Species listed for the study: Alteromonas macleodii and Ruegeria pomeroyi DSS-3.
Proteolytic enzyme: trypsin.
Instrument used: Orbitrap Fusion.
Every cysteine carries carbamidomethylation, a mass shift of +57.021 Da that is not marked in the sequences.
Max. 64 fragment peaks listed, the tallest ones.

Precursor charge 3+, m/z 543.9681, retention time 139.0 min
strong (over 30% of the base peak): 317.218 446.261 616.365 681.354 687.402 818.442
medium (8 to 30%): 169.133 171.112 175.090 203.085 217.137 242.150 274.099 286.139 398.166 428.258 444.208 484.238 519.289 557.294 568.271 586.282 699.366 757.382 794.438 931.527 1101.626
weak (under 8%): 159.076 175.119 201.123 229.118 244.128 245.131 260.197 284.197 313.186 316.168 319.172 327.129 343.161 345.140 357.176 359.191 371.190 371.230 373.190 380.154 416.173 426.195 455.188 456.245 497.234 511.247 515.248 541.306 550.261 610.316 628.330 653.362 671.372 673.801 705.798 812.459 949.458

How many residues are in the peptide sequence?
A total of 17 residues.

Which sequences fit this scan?
* AATGDIGILMAAVEGLK (99%)

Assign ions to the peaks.
y7 = 687.402; y8 = 818.442; y6 = 616.365; y3 = 317.218; b8-H2O = 681.354; y4 = 446.261; b7-H2O = 568.271; y9 = 931.527; b7 = 586.282; b8 = 699.366; internal LM-CO = 217.137; internal GDI = 286.139; b9-H2O = 794.438; b5-H2O = 398.166; internal IG = 171.112; y11 = 1101.626; internal AAV = 242.150; internal MA = 203.085; internal MA-CO = 175.090; internal LM = 245.131; internal DI = 229.118; b5 = 416.173; internal IGI = 284.197; y2 = 260.197; internal ATGD = 345.140; internal GDIG = 343.161; internal DI-CO = 201.123; internal AVEG = 357.176; a8 = 671.372; b6-H2O = 511.247; internal TG = 159.076; internal AAVE = 371.190; internal MAAV = 373.190; internal LMA = 316.168; b3 = 244.128

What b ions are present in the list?
b3, b5, b7 and b8.

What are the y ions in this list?
y2, y3, y4, y6, y7, y8, y9 and y11.

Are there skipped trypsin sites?
No.